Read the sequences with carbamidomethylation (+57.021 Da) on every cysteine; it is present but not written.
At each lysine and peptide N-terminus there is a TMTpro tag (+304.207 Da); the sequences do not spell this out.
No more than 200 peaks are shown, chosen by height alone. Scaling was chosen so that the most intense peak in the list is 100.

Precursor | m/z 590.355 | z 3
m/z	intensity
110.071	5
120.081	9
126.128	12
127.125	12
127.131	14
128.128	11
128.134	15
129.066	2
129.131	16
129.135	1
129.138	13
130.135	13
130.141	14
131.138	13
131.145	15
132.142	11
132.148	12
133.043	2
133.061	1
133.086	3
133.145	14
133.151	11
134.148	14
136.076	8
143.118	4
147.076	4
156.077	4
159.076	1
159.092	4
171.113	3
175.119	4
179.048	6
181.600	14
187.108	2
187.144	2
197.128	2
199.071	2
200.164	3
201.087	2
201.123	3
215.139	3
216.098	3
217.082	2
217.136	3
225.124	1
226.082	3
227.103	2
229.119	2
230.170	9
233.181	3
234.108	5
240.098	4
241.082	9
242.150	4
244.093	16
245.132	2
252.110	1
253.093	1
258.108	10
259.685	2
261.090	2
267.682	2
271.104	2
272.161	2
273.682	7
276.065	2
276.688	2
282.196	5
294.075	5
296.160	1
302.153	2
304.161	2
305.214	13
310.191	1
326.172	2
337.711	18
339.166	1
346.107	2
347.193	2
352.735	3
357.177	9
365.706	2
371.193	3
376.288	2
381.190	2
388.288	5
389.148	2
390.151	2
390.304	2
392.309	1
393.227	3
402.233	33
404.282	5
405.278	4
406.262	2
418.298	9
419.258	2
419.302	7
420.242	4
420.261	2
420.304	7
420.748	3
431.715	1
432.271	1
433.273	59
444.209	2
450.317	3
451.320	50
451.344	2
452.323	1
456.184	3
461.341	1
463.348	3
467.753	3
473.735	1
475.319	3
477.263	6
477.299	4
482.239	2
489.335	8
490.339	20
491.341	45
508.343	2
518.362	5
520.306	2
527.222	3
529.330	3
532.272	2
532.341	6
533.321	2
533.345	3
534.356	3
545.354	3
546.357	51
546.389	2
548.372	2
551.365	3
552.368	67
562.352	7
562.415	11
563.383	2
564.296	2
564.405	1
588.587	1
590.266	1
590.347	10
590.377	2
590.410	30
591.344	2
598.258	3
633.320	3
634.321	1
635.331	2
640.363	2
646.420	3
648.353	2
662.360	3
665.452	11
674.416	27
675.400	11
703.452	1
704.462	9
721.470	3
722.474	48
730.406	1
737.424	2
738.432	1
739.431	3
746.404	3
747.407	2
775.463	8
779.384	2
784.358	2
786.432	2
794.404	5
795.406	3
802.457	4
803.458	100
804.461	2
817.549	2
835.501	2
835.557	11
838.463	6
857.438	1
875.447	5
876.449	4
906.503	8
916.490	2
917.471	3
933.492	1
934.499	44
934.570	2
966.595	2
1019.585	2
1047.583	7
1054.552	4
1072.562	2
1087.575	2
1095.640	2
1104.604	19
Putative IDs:
#1 QIQEMLGLTK 99%
Modifications: only the fixed ones | Formula: C66[13C]14H139N15[15N]4O22S | Intensity explained: 59% | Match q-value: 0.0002 | Neutral mass: 1768.043 Da | Residues the ladder does not order: none
Annotation:
126.128 → tag reporter
127.125 → tag reporter
127.131 → tag reporter
128.128 → tag reporter
128.134 → tag reporter
129.131 → tag reporter
129.135 → tag reporter
129.138 → tag reporter
130.135 → tag reporter
130.141 → tag reporter
131.138 → tag reporter
131.145 → tag reporter
132.142 → tag reporter
132.148 → tag reporter
133.145 → tag reporter
133.151 → tag reporter
134.148 → tag reporter
143.118 → int(LG-28)
171.113 → int(LG)
187.144 → int(LT-28)
197.128 → int(LT-18)
215.139 → int(LT)
217.136 → int(ML-28)
240.098 → int(QE-18)
242.150 → int(IQ)
245.132 → int(ML)
258.108 → int(QE)
261.090 → int(EM)
267.682 → y2-18(2+)
272.161 → int(GLT)
276.688 → y2(2+)
302.153 → int(MLG)
305.214 → intact tag
352.735 → y4-18(2+)
371.193 → int(IQE)
389.148 → int(QEM)
405.278 → a1
433.273 → b1
451.320 → y1
452.323 → y1+i
518.362 → a2
529.330 → b2-17
534.356 → y2-18
546.357 → b2
552.368 → y2
646.420 → a3
665.452 → y3
674.416 → b3
704.462 → y4-18
722.474 → y4
775.463 → a4
786.432 → b4-17
803.458 → b4
804.461 → b4+i
817.549 → y5-18
835.557 → y5
906.503 → a5
916.490 → b5-18
917.471 → b5-17
934.499 → b5
966.595 → y6
1019.585 → a6
1047.583 → b6
1087.575 → b7-17
1095.640 → y7
1104.604 → b7

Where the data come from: This one is from Mus musculus. Cleavage enzyme: trypsin. The fragmentation method was HCD, and the measurements were made on Orbitrap Eclipse.